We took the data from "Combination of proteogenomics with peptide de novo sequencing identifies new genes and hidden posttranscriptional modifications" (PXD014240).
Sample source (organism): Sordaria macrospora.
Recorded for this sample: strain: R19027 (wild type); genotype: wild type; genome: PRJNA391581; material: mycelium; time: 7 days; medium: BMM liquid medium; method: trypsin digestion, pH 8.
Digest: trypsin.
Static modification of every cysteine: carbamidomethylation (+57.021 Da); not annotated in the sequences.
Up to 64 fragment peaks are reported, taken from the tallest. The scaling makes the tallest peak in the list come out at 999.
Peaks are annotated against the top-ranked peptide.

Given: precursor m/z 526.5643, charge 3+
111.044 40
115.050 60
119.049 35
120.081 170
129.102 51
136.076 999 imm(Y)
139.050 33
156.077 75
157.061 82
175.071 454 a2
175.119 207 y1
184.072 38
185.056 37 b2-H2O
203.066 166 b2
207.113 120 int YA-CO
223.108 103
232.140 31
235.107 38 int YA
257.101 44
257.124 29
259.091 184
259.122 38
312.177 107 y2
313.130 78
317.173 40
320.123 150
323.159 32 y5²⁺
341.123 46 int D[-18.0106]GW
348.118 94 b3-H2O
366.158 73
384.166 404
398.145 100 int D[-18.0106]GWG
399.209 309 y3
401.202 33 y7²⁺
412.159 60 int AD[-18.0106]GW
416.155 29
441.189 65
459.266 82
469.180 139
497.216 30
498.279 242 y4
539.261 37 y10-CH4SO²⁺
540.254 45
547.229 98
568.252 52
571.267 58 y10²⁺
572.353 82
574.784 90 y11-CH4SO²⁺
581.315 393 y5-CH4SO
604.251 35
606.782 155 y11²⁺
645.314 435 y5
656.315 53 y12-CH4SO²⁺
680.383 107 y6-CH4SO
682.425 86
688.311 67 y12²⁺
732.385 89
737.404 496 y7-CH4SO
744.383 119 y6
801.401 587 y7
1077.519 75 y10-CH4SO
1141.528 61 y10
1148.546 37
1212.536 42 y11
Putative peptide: DSYAD[-18.0106]GWGVM[+15.9949]VSHR - probable
Elemental formula: C68H96N20O22S
Precursor mass error: -1.1 ppm
Protein match: Enolase (SMACR_00379, A0A8S8ZQ61)
Species: Sordaria macrospora
Observed mass: 1576.671 Da
Residues whose order the peaks leave open: D1-S2, D5-W7